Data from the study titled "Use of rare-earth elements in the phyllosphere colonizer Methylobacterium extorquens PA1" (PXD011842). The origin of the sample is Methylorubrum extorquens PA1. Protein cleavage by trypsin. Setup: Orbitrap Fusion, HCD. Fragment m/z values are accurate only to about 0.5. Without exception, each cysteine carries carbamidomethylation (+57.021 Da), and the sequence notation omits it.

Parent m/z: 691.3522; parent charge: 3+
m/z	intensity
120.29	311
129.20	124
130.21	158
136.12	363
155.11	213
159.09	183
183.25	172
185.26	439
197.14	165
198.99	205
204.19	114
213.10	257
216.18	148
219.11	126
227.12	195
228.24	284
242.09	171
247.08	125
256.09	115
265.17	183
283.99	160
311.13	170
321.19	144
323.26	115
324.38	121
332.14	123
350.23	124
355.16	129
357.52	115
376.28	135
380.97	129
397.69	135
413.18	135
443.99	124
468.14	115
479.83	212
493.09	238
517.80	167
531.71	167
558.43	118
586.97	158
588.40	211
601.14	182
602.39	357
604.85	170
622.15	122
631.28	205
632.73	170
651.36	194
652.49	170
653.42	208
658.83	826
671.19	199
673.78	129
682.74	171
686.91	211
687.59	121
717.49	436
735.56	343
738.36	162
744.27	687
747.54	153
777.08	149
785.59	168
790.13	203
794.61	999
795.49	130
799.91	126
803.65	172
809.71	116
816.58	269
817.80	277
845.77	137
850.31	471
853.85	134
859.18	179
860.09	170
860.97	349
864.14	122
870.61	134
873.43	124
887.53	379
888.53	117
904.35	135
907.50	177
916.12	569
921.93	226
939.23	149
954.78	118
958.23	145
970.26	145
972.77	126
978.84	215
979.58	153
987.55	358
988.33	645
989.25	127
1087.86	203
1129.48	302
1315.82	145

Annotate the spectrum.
{"y4": 602.39, "y5": 717.49, "y6": 816.58, "y7": 887.53, "y10^2+": 601.14, "y11": 1315.82, "y11^2+": 658.83, "y12^2+": 686.91, "y13^2+": 744.27, "y14^2+": 794.61, "y15^2+": 859.18, "y16^2+": 916.12, "y17^2+": 972.77, "b3": 242.09, "b2 or y1-H2O": 129.20, "immonium W": 159.09, "y7 13C": 888.53}

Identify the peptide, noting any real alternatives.
GALNETNGDLEAAVDWLRK (prob. 99%)

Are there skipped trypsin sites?
1 in total, after R18.

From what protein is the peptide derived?
Elongation factor Ts (tsf, A9W4G4), residues 25 to 43.

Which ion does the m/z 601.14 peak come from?
m/z 601.14 is due to y10^2+, that is, the last 10 residues (LEAAVDWLRK), charge 2+.

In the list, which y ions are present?
y4, y5, y6, y7, y10, y11, y12, y13, y14, y15, y16 and y17.